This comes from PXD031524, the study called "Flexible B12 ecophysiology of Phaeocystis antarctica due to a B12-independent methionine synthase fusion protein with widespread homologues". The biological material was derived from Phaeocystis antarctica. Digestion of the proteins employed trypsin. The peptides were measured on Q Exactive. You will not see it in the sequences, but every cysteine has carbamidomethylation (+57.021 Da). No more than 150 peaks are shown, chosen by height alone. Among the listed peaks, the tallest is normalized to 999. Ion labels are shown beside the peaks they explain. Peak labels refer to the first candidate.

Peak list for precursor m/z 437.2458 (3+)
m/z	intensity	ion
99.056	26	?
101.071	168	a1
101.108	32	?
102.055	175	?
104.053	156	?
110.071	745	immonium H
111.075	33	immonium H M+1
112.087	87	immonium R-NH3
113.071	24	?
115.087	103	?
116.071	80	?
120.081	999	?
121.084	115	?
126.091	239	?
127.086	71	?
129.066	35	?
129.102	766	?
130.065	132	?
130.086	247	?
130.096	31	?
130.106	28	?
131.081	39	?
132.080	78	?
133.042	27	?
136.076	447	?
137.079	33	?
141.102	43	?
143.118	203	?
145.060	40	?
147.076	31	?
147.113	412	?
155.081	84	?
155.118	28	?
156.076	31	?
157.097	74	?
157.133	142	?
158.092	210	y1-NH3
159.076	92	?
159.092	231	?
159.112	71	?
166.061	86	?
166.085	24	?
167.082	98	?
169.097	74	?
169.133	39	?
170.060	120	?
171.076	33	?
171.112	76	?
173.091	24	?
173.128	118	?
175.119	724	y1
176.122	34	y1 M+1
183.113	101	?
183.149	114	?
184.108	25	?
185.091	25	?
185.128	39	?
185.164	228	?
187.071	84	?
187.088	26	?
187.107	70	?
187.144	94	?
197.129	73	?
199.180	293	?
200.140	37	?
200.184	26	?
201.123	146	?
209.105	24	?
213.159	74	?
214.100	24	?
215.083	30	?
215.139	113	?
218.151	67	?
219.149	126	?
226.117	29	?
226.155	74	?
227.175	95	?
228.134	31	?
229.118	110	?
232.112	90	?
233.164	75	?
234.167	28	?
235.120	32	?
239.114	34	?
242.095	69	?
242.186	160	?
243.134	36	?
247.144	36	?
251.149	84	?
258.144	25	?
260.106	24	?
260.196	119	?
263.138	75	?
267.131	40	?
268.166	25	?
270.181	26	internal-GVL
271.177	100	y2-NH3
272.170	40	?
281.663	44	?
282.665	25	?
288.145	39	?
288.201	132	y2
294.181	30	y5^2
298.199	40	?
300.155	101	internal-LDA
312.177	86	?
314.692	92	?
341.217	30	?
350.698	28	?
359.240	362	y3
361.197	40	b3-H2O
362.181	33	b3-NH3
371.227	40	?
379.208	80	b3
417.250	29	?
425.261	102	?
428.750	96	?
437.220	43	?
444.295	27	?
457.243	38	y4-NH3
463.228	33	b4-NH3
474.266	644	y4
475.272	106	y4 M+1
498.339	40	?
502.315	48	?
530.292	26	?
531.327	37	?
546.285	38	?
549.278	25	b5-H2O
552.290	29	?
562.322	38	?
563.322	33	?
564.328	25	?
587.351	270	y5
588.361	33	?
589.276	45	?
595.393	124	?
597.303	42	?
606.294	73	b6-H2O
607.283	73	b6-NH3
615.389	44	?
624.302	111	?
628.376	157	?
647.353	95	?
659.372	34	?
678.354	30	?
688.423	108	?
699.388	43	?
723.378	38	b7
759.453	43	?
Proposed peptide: QLHTSGVLDALR
P(correct): 99%
Elemental formula: C56H96N18O18
Precursor error: +0.4 ppm
Explained intensity: 27%
Protein: Myosin motor domain-containing protein (PANT1444_LOCUS8416, A0A7S0HLT6)
Species: Phaeocystis antarctica
Observed mass: 1308.716 Da
Stretches of unproven order: Q1-H3, T4-V7